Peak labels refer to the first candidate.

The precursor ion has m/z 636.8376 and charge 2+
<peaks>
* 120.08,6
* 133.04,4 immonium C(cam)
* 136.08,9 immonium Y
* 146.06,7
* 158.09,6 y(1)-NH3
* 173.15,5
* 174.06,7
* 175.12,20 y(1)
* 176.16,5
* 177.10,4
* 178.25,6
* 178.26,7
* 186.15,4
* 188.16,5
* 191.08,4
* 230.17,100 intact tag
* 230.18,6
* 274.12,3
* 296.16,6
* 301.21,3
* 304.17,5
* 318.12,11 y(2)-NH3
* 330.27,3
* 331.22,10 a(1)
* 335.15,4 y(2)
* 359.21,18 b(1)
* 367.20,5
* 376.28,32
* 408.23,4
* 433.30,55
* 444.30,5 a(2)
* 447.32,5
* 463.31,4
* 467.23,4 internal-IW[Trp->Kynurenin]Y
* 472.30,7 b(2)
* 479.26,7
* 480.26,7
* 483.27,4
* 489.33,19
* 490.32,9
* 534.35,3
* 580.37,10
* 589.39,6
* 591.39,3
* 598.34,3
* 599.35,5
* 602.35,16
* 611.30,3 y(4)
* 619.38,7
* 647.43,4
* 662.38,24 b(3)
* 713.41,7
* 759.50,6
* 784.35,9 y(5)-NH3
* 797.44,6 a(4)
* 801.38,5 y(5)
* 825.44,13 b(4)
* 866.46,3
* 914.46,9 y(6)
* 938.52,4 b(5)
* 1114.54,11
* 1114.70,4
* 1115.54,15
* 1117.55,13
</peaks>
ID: [TMT6plex]-EIW[Trp->Kynurenin]YLC[Carbamidomethyl]R (highly likely)
Formula: C55[13C]4H90N13[15N]O15S
Calculated monoisotopic mass: 1271.6535 Da
Cleavages seen: 6 of 6
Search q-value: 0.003
Protein's organism: Desulfitobacterium hafniense

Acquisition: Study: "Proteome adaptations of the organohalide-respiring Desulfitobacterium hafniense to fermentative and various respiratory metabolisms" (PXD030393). Sample: Desulfitobacterium hafniense DCB-2. Sample conditions: strain: DCB-2; material: cells; extract: OFF-Gel peptide fraction; fraction: 07. The proteins had been digested by trypsin. The peptide ions were fragmented by HCD; the mass spectrometer was Orbitrap Fusion Lumos.